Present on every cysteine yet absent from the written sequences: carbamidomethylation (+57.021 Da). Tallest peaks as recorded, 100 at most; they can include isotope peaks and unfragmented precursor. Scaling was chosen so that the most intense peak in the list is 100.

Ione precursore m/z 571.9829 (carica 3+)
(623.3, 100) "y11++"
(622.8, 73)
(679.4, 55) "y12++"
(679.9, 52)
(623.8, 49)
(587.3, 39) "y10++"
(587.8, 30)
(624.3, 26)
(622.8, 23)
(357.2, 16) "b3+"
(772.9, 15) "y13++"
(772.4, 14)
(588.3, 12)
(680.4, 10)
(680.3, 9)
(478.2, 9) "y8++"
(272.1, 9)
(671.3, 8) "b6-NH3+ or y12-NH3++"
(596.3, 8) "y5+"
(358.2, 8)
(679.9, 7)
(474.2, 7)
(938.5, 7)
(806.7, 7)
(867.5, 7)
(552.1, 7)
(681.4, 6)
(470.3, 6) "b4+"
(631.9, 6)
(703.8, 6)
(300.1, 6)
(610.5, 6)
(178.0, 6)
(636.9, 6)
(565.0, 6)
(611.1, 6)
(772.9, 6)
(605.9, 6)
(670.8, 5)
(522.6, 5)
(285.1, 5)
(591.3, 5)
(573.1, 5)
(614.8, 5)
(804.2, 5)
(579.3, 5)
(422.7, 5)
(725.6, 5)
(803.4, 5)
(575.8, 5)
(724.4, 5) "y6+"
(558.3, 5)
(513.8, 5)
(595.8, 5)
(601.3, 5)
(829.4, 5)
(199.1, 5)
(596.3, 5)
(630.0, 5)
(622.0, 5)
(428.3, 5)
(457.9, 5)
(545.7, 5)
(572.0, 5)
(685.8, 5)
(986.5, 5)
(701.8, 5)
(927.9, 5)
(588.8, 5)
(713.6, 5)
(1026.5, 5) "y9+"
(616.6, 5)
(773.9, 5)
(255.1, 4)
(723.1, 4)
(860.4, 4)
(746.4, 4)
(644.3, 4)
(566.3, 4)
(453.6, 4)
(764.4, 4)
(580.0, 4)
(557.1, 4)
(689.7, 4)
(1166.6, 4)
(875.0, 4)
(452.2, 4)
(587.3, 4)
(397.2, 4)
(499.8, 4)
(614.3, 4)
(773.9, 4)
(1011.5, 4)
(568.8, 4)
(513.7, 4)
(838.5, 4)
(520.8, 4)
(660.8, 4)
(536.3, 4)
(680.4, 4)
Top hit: GIWIAFAACKPRPAR (very strong)
PTMs: only the fixed ones
Formula: C79H124N24O17S
Mass error: -1.6 ppm
Bond coverage: 8 of 14
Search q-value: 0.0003
Order not shown by the fragments: G1-I2, A8-C9, P11-R15

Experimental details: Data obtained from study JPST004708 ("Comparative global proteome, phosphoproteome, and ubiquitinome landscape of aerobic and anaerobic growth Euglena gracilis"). Organism of origin: Euglena gracilis. Sample details: strain: NIES-48; material: cells; treatment: aerobic; medium: nitrogen-free modified Cramer-Myers medium pH 3.5; extract: K-epsilon-GG ubiquitin remnant peptide enrichment; method: timsTOF HT, 60 min gradient, DDA. The proteins underwent trypsin digestion. Low-resolution MS/MS; allow 0.5 m/z on fragment masses.